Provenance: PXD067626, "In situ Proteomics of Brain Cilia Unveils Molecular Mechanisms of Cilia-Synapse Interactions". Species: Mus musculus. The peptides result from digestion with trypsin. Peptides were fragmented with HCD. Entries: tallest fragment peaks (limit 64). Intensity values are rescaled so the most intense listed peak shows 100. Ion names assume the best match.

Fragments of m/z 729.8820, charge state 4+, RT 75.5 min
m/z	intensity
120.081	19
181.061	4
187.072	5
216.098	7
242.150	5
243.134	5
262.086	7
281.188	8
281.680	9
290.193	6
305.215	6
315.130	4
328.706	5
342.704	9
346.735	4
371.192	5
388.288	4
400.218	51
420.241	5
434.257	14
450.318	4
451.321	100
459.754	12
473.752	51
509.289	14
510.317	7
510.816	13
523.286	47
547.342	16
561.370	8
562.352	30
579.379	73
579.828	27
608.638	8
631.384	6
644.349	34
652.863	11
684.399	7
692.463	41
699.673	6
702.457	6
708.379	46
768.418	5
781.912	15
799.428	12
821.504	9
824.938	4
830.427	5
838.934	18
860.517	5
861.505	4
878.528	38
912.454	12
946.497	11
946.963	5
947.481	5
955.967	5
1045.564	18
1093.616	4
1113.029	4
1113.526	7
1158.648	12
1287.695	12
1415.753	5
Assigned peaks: 451.321: y1, 579.379: y2, 290.193: y2++, 692.463: y3, 346.735: y3++, 821.504: y4, 878.528: y5, 1093.616: y7, 434.257: b1, 547.342: b2, 684.399: b3, 342.704: b3++, 799.428: b4, 400.218: b4++, 946.497: b5, 473.752: b5++, 1045.564: b6, 523.286: b6++, 1158.648: b7, 579.828: b7++, 1287.695: b8, 644.349: b8++, 1415.753: b9, 708.379: b9++, 781.912: b10++, 838.934: b11++, 912.454: b12++, 955.967: b13++, 1113.029: b16++, 561.370: y2-H2O, 562.352: y2-NH3, 281.680: y2-NH3++, 860.517: y5-H2O, 861.505: y5-NH3, 830.427: b11-NH3++, 946.963: b13-H2O++, 187.072: int. GE, 216.098: int. SQ, 242.150: int. LQ, 243.134: int. LE, 262.086: int. NM[+15.9949], 315.130: int. QGE, 371.192: int. LEQ, 120.081: imm(F), 305.215: whole tag, 1113.526: b16++ isotope
Ranked matches: {"[+304.2071]-EIHDFVLEQFNM[+15.9949]SQGELQK[+304.2071]": "99%"}
PTMs: a TMTpro tag on the N-terminus, oxidation on M12 and a TMTpro tag on K19
Elemental formula: C117[13C]14H204N28[15N]4O40S
Matched intensity: 87%
Cleavages seen: 18 of 18
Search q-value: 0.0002
Taxon: Mus musculus
Order taken from the database: none